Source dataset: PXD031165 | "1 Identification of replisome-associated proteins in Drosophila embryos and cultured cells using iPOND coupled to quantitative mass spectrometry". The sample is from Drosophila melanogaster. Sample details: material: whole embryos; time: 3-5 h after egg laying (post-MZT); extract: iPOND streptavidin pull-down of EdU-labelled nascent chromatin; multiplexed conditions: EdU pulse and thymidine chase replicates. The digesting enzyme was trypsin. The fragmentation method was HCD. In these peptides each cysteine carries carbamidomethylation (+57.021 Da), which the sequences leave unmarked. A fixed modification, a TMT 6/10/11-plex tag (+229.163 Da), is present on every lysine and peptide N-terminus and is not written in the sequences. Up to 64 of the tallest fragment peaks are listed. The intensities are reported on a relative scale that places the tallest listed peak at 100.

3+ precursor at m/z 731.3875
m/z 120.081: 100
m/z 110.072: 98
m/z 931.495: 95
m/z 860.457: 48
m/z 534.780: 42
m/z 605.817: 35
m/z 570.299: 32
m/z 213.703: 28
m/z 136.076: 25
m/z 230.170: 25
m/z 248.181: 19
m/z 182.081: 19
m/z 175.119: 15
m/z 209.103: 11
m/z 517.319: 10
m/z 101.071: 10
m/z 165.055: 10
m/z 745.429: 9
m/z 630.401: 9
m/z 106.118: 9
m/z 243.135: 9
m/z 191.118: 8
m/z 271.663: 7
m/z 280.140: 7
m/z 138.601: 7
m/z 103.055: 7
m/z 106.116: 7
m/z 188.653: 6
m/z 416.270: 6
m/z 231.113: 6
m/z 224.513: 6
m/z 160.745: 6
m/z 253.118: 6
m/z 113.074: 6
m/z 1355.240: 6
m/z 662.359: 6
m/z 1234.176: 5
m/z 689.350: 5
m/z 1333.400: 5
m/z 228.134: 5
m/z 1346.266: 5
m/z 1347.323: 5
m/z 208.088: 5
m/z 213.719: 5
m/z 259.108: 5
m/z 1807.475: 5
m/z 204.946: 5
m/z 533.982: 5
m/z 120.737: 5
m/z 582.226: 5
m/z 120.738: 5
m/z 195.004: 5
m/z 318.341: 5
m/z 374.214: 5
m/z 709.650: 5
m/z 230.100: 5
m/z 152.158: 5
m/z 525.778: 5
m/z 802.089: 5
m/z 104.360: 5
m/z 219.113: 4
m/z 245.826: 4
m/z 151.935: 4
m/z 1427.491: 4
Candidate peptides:
#1 SVTIDDAHAAIELVQFAY (confidence 99%)
Mods: only the fixed ones; Calculated mass: 2191.1364 Da; Mass error: +2.0 ppm; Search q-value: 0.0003; Source protein: DNA replication licensing factor Mcm3 (Mcm3, Q9XYU1); Species: Drosophila melanogaster; Residues the ladder does not order: S1-V2, E12-F16
Fragment ions:
Q immonium: 101.071
H immonium: 110.072
F immonium: 120.081
Y immonium: 136.076
y_1: 182.081
internal FA-CO: 191.118
internal AH: 209.103
internal FA: 219.113
internal VQ: 228.134
tag ion: 230.170
internal IE: 243.135
y_2: 253.118
internal AHA: 280.140
b_2: 416.270
b_3: 517.319
b_8-H2O²⁺: 525.778
b_8²⁺: 534.780
b_9²⁺: 570.299
b_10²⁺: 605.817
b_4: 630.401
b_11²⁺: 662.359
b_5: 745.429
b_6: 860.457
b_7: 931.495